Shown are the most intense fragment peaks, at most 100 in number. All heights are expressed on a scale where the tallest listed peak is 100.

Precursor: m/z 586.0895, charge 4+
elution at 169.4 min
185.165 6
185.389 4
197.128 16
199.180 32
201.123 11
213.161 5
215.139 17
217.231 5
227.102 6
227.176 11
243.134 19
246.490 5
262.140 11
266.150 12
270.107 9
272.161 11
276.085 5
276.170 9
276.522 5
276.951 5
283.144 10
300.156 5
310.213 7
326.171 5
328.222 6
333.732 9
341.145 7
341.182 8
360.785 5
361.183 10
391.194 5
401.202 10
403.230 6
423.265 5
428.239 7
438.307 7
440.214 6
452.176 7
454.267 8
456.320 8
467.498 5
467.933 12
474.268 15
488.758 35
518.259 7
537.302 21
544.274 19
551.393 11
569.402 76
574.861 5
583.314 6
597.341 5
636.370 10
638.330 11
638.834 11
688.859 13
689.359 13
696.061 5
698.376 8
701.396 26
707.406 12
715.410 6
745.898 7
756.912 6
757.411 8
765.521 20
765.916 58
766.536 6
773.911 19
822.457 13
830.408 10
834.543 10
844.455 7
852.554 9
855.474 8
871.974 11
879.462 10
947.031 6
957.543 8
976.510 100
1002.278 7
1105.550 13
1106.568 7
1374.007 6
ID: KIITLPVSLTGLEPGDAVFKDK 0.99
Elemental formula: C108H181N25O32; Calculated monoisotopic mass: 2340.3304 Da; Explained intensity: 49%; From protein: Putative arsenical pump-driving ATPase (CT1945, Q46366); Location: 361-382; Protein's organism: Chlorobaculum tepidum; Order not shown by the fragments: K1-T4, G11-L12, G15-D16, F19-K20, D21-K22
Matched peaks: 262.140 = y2, 537.302 = y4, 636.370 = y5, 707.406 = y6, 879.462 = y8, 976.510 = y9, 488.758 = y9(2+), 326.171 = y9(3+), 1105.550 = y10, 638.330 = y12(2+), 688.859 = y13(2+), 456.320 = b4, 569.402 = b5, 333.732 = b6(2+), 765.521 = b7, 852.554 = b8, 544.274 = y10-H2O(2+), 438.307 = b4-H2O, 551.393 = b5-H2O, 834.543 = b8-H2O, 270.107 = int. PGD, 272.161 = int. LTG, 300.156 = int. GLE, 310.213 = int. LPV, 328.222 = int. IIT, 341.145 = int. PGDA, 391.194 = int. FKD, 401.202 = int. TGLE, 440.214 = int. PGDAV, 638.834 = y12(2+)+i, 689.359 = y13(2+)+i

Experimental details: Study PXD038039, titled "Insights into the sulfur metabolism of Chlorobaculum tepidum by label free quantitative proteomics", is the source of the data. Organism: Chlorobaculum tepidum TLS. The sample: material: whole cell lysate; time: 40 hours post incubation. The protease here was trypsin. How were the ions fragmented? By HCD.